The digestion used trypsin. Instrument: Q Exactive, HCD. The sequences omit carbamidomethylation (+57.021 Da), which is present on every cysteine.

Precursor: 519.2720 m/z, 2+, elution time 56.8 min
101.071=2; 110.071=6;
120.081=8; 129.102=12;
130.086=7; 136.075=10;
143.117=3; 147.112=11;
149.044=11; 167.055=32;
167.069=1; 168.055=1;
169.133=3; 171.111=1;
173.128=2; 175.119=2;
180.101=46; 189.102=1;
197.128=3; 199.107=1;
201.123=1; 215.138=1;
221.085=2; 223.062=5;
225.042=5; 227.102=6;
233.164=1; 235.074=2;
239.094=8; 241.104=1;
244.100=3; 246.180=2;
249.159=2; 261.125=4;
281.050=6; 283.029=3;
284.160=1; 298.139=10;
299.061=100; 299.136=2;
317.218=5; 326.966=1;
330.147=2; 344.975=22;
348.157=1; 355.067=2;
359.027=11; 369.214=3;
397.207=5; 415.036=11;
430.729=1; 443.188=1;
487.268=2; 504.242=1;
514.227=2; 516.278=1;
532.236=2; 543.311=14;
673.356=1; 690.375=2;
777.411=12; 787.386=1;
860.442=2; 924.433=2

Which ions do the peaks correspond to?
543.311 = y5, 777.411 = y7, 129.102 = y1-H2O, 147.112 = y1, 120.081 = imm(F), 130.086 = y1-NH3, 317.218 = y3, 261.125 = b2, 197.128 = b2-CH4SO, 246.180 = y2, 690.375 = y6, 860.442 = y8-CH4SO, 487.268 = precursor-CH4SO++, 330.147 = b3-H2O, 348.157 = b3, 284.160 = b3-CH4SO, 673.356 = y6-NH3

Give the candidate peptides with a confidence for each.
LM(+15.99)SFPEAVK [99%]

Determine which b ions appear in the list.
b2 and b3.